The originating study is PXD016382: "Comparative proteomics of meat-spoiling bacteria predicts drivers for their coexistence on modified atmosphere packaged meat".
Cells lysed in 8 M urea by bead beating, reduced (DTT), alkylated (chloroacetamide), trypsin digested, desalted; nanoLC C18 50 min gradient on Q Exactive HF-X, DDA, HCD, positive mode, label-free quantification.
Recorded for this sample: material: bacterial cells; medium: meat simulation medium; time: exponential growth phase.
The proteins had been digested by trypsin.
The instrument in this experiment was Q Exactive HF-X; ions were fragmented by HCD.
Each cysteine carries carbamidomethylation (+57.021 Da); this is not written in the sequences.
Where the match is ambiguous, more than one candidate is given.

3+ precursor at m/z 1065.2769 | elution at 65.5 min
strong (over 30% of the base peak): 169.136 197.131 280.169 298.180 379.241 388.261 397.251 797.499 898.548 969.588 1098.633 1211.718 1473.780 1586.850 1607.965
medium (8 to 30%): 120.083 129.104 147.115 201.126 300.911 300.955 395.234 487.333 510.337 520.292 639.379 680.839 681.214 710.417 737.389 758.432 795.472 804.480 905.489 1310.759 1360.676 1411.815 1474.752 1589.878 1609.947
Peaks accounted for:
* 120.083 = immonium F
* 129.104 = y1-18
* 147.115 = y1
* 169.136 = PV-28 internal
* 197.131 = PV internal
* 201.126 = VT internal
* 280.169 = PVT-18 internal
* 298.180 = PVT internal
* 388.261 = y3
* 397.251 = PVTV internal
* 487.333 = y4
* 510.337 = PVTVI internal
* 639.379 = PVTVIE internal
* 680.839 = b13^2
* 737.389 = b14^2
* 758.432 = b7
* 795.472 = y15-18^2
* 797.499 = y7
* 804.480 = y15^2
* 898.548 = y8
* 969.588 = y9
* 1098.633 = y10
* 1211.718 = y11
* 1360.676 = b13
* 1586.850 = b15
* 1607.965 = y15
Match: KVGMTQIFTAN(-nh3)GELIPVTVIEATPNVVLQK (speculative, 35%)